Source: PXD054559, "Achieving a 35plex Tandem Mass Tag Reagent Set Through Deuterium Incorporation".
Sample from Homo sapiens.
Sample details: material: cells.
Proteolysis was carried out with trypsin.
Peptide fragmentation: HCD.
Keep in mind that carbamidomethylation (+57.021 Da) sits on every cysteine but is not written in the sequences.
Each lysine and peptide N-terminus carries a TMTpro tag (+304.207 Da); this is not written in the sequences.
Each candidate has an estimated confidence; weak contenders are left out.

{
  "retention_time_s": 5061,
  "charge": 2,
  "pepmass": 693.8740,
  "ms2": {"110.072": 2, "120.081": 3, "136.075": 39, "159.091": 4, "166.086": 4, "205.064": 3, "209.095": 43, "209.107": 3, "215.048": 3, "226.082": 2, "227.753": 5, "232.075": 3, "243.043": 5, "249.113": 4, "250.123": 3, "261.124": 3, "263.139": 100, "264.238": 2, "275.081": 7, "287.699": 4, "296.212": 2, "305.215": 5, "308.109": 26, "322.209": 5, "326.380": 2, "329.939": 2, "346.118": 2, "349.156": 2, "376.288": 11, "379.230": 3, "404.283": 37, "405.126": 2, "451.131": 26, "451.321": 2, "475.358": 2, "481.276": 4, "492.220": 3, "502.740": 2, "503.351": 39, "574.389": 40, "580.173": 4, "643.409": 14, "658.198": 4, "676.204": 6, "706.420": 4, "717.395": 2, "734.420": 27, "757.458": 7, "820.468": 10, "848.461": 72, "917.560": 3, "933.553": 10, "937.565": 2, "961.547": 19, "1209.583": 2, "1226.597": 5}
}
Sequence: VVACNLYPF [99%]
Mods: only the fixed ones; Formula: C59[13C]7H100N12[15N]2O16S; Monoisotopic mass: 1385.7338 Da; Precursor error: -0.3 ppm; Explained intensity: 67%; Protein's organism: Homo sapiens; Measured neutral mass: 1385.733 Da; Termini: one end was not made by the enzyme; Residues the ladder does not order: none
Identified fragments: 263.139 (y2), 848.461 (b5), 574.389 (b3), 136.075 (Y immonium), 503.351 (b2), 404.283 (b1), 734.420 (b4), 961.547 (b6), 376.288 (a1), 820.468 (a5), 933.553 (a6), 275.081 (int CN), 305.215 (tag ion), 706.420 (a4), 166.086 (y1), 232.075 (int AC), 120.081 (F immonium), 261.124 (int YP), 346.118 (int ACN), 475.358 (a2)